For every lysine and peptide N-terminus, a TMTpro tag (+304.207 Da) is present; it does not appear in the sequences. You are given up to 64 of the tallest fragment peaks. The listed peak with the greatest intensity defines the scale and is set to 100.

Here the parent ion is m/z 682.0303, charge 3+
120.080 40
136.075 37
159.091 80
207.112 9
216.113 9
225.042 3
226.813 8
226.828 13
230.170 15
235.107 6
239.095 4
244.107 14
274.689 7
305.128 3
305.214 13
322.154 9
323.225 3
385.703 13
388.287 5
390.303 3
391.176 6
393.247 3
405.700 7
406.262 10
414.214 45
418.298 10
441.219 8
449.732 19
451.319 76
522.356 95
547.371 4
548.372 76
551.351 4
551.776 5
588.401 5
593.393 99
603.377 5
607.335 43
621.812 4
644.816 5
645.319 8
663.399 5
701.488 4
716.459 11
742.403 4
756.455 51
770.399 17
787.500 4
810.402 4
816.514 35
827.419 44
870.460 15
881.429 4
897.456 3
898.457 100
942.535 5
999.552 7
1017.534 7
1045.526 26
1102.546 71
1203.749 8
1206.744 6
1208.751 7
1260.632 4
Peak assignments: [(898.457, "b6"), (593.393, "y3"), (522.356, "y2"), (159.091, "Imm-W"), (451.319, "y1"), (1102.546, "b8"), (756.455, "y4"), (827.419, "b5"), (607.335, "b3"), (120.080, "Imm-F"), (136.075, "Imm-Y"), (1045.526, "b7"), (770.399, "b4"), (870.460, "a6"), (244.107, "int. GW"), (305.214, "cleaved tag"), (406.262, "b1"), (216.113, "int. GW-CO"), (207.112, "int. YA-CO"), (1017.534, "a7"), (999.552, "y6"), (235.107, "int. YA"), (391.176, "int. FGW"), (942.535, "y5"), (881.429, "b6-NH3"), (742.403, "a4")]
Best hit: TSNYGAFGWYAAK, 0.99
PTMs: only the fixed ones
Precursor error: -1.0 ppm
Cleavages seen: 11 of 12
Source protein: SH3b domain-containing protein (Bd0886, Q6MPG8)
Protein positions: 241-253
Species: Bdellovibrio bacteriovorus
Measured neutral mass: 2043.069 Da
Stretches of unproven order: S2-N3

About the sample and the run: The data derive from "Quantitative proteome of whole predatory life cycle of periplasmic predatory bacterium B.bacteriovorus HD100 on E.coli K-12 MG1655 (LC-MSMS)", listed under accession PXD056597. The sample under study is from Bdellovibrio bacteriovorus HD100. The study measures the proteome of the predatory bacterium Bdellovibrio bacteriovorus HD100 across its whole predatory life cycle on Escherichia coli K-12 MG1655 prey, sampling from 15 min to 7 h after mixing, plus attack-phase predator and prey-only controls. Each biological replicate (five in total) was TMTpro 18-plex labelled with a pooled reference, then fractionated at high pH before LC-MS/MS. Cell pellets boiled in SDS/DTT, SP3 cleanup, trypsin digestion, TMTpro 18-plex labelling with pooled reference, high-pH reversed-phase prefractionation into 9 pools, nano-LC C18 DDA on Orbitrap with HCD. Protease: trypsin. Measurements were performed with Orbitrap Fusion Lumos as the instrument.